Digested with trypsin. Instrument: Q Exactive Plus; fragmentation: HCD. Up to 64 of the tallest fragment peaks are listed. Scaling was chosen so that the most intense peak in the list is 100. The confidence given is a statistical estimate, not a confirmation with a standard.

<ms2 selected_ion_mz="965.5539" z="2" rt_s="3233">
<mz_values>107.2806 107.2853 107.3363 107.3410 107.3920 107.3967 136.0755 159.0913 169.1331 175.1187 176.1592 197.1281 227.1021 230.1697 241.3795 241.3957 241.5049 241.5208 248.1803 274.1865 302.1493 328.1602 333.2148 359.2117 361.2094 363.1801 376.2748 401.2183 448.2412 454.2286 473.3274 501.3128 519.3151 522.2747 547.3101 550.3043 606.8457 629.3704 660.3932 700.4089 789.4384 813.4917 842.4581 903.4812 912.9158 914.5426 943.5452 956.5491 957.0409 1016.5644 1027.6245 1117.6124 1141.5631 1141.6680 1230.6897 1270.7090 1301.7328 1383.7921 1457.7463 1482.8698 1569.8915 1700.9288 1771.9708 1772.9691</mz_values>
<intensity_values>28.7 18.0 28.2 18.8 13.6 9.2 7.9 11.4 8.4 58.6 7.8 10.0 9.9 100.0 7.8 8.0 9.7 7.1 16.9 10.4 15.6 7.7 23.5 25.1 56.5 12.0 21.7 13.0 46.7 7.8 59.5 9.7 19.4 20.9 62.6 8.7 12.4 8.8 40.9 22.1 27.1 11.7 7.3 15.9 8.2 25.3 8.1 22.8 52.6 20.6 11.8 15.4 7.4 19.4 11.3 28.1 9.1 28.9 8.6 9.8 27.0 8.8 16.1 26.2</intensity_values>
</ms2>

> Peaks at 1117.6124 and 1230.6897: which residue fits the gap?
A residue mass of 113.0841, that of leucine or isoleucine (L/I), matches the observed gap of 113.0773.

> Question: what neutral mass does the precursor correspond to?
First m/z − 1.00728, then × 2: 1929.093 Da.

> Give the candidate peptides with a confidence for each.
[TMT6plex]-MSVLENLTIAQQVVR (confident)

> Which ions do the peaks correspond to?
175.1187 y1, 230.1697 whole tag, 274.1865 y2, 328.1602 int AQQ, 333.2148 a1, 361.2094 b1, 448.2412 b2, 501.3128 y4, 519.3151 a3, 547.3101 b3, 629.3704 y5, 660.3932 b4, 700.4089 y6, 789.4384 b5, 813.4917 y7, 903.4812 b6, 914.5426 y8, 956.5491 prec-H2O^2+, 957.0409 prec-NH3^2+, 1016.5644 b7, 1027.6245 y9, 1117.6124 b8, 1141.6680 y10, 1230.6897 b9, 1270.7090 y11, 1301.7328 b10, 1383.7921 y12, 1482.8698 y13, 1569.8915 y14

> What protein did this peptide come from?
Amino acid ABC transporter ATP-binding protein (DQK91_19220, A0A6P1ZD02), residues 95 to 109.

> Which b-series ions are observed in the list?
b1, b2, b3, b4, b5, b6, b7, b8, b9 and b10.

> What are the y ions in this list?
y1, y2, y4, y5, y6, y7, y8, y9, y10, y11, y12, y13 and y14.

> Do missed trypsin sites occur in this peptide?
No missed sites.